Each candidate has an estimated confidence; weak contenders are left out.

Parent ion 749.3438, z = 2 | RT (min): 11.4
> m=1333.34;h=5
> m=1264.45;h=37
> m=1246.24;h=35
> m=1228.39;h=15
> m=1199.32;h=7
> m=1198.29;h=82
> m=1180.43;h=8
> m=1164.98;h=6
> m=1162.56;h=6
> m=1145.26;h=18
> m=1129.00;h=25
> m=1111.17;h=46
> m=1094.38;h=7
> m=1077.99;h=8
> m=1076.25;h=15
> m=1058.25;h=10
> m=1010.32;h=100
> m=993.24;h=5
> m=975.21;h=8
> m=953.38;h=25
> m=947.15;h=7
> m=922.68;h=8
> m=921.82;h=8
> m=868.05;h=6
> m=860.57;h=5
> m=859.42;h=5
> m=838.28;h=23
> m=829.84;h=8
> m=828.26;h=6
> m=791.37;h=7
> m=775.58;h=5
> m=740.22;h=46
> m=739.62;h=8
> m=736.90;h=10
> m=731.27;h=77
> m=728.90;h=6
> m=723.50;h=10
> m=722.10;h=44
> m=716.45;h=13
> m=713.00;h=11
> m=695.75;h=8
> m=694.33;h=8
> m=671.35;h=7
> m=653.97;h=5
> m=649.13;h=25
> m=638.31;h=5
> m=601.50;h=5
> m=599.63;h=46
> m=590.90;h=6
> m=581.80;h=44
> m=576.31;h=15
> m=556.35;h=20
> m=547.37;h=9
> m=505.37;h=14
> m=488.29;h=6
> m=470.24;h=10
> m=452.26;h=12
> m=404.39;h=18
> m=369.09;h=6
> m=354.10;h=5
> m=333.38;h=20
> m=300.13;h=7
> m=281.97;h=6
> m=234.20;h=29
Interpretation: EAVSTGDDM[Oxidation]ATAVSK
Confidence: 0.99
Close rivals: none
Modified residues: oxidation on M9
Theoretical neutral mass: 1496.6665 Da
Precursor mass error: +4.4 ppm
Protein match: Maltodextrin-binding protein (mdxE, F9USY7)
Protein's organism: Lactiplantibacillus plantarum
Neutral mass: 1496.673 Da
Residues whose order the peaks leave open: E1-A2, S14-K15
Identified fragments:
> m=1333.34;h=5 [n/a]
> m=1264.45;h=37 [b13+]
> m=1246.24;h=35 [n/a]
> m=1228.39;h=15 [n/a]
> m=1199.32;h=7 [y12+ 13C]
> m=1198.29;h=82 [y12+]
> m=1180.43;h=8 [y12-H2O+]
> m=1164.98;h=6 [n/a]
> m=1162.56;h=6 [n/a]
> m=1145.26;h=18 [n/a]
> m=1129.00;h=25 [n/a]
> m=1111.17;h=46 [y11+]
> m=1094.38;h=7 [n/a]
> m=1077.99;h=8 [n/a]
> m=1076.25;h=15 [b11-H2O+]
> m=1058.25;h=10 [n/a]
> m=1010.32;h=100 [y10+]
> m=993.24;h=5 [n/a]
> m=975.21;h=8 [b10-H2O+]
> m=953.38;h=25 [y9+]
> m=947.15;h=7 [n/a]
> m=922.68;h=8 [n/a]
> m=921.82;h=8 [n/a]
> m=868.05;h=6 [n/a]
> m=860.57;h=5 [n/a]
> m=859.42;h=5 [n/a]
> m=838.28;h=23 [y8+]
> m=829.84;h=8 [n/a]
> m=828.26;h=6 [n/a]
> m=791.37;h=7 [n/a]
> m=775.58;h=5 [n/a]
> m=740.22;h=46 [precursor-H2O++]
> m=739.62;h=8 [n/a]
> m=736.90;h=10 [n/a]
> m=731.27;h=77 [n/a]
> m=728.90;h=6 [n/a]
> m=723.50;h=10 [y7+]
> m=722.10;h=44 [n/a]
> m=716.45;h=13 [n/a]
> m=713.00;h=11 [n/a]
> m=695.75;h=8 [n/a]
> m=694.33;h=8 [n/a]
> m=671.35;h=7 [n/a]
> m=653.97;h=5 [n/a]
> m=649.13;h=25 [y13++]
> m=638.31;h=5 [n/a]
> m=601.50;h=5 [n/a]
> m=599.63;h=46 [y12++]
> m=590.90;h=6 [n/a]
> m=581.80;h=44 [n/a]
> m=576.31;h=15 [y6+]
> m=556.35;h=20 [y11++]
> m=547.37;h=9 [y11-H2O++]
> m=505.37;h=14 [y5+]
> m=488.29;h=6 [n/a]
> m=470.24;h=10 [b5-H2O+]
> m=452.26;h=12 [n/a]
> m=404.39;h=18 [y4+]
> m=369.09;h=6 [b4-H2O+]
> m=354.10;h=5 [n/a]
> m=333.38;h=20 [y3+]
> m=300.13;h=7 [b3+]
> m=281.97;h=6 [b3-H2O+]
> m=234.20;h=29 [y2+]

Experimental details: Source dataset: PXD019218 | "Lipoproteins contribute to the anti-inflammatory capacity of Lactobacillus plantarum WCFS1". Sample organism: Lactiplantibacillus plantarum WCFS1. Recorded for this sample: strain: WCFS1; material: culture supernatant proteins; medium: chemically defined medium; extract: TCA precipitation, SDS-PAGE gel slices; genotype: lgt deletion mutant; fraction: gel slice 5. Proteins were subjected to digestion with trypsin. Acquisition details: instrument LTQ Orbitrap, fragmentation CID. Fragments were measured at unit resolution, so match them within 0.5 m/z.